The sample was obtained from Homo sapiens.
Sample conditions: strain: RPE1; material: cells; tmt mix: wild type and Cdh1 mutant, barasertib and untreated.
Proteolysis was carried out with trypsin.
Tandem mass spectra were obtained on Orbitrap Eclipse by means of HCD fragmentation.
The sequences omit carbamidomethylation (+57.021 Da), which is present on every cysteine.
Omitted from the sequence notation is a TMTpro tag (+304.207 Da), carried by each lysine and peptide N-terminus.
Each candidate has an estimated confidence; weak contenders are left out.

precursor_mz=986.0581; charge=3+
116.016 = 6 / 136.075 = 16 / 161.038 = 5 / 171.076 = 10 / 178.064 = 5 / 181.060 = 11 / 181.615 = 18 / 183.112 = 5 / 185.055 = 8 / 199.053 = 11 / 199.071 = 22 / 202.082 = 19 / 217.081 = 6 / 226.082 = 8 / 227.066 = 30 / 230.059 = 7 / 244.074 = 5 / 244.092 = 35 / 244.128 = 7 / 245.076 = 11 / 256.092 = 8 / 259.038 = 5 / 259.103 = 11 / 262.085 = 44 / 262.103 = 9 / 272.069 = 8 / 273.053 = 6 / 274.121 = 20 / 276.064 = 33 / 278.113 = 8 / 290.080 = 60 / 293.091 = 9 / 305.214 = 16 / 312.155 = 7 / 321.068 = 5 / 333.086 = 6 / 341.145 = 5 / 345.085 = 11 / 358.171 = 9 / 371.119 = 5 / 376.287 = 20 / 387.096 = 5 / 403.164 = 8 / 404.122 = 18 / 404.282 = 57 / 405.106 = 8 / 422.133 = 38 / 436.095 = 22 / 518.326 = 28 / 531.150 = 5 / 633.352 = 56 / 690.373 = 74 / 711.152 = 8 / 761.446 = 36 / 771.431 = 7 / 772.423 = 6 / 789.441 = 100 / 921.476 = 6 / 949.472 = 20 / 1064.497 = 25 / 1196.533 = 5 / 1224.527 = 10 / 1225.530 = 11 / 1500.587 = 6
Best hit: VNDGVCDCCDGTDEYNSGVICEN
Estimated probability: 90%
Mass error: -2.1 ppm
Bond coverage: 10 of 22
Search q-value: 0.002
Source protein: Glucosidase 2 subunit beta (PRKCSH, P14314)
Protein positions: 92-114
Organism: Homo sapiens
Measured neutral mass: 2955.152 Da
Ions assigned: 136.075 is imm. Y, 199.071 is int(TD-H2O), 202.082 is int(NS), 217.081 is int(TD), 244.092 is y2-H2O, 244.128 is int(SGV), 245.076 is y2-NH3, 259.103 is int(NSG), 262.085 is int(CE-CO), 262.103 is y2, 272.069 is int(CE-H2O), 274.121 is int(IC), 276.064 is int(CD), 278.113 is int(YN), 290.080 is int(CE), 305.214 is cleaved tag, 321.068 is int(CC), 333.086 is int(CDG), 358.171 is int(NSGV), 376.287 is a1, 403.164 is int(ICE), 404.122 is y3-H2O, 404.282 is b1, 405.106 is y3-NH3, 422.133 is y3, 436.095 is int(CDC), 518.326 is b2, 633.352 is b3, 690.373 is b4, 761.446 is a5, 771.431 is b5-H2O, 789.441 is b5, 921.476 is a6, 949.472 is b6, 1064.497 is b7, 1196.533 is a8, 1224.527 is b8, 1225.530 is b8 iso1